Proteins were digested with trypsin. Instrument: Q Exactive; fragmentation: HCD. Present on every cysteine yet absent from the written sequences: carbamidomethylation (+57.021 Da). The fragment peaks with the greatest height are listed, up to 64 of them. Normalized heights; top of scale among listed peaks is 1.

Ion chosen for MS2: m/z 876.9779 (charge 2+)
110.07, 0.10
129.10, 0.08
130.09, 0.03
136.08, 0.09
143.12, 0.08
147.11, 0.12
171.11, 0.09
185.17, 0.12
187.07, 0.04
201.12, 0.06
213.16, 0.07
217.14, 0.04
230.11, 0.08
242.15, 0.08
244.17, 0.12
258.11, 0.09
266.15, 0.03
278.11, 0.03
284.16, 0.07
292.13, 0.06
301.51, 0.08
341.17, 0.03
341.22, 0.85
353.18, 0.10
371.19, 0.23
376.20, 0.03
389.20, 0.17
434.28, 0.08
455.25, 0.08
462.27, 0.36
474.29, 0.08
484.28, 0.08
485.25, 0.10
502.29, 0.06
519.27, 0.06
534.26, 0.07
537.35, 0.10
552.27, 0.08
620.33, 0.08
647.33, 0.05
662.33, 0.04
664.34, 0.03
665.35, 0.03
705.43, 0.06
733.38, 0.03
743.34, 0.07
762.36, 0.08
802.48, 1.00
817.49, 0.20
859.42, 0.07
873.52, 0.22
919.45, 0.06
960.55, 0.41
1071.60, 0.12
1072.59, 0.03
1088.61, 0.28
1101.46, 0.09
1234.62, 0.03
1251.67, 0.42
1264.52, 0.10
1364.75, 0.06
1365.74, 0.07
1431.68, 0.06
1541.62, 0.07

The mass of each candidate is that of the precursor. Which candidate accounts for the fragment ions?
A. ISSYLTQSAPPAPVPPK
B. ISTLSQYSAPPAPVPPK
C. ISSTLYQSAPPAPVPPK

Pick C, ISSTLYQSAPPAPVPPK.

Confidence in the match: high
Ion assignments: y8 (802.48); y3 (341.22); y12 (1251.67); y10 (960.55); int PPAPV (462.27); y11 (1088.61); b4-H2O (371.19); y9 (873.52); b4 (389.20); y1 (147.11); y2 (244.17); y5 (537.35); int SAPP (353.18); immonium Y (136.08); b5-H2O (484.28); y1-H2O (129.10); a5 (474.29); int YQ (292.13); y7 (705.43); b5 (502.29); y13 (1364.75); b2 (201.12); y1-NH3 (130.09); int APP (266.15); b6 (665.35)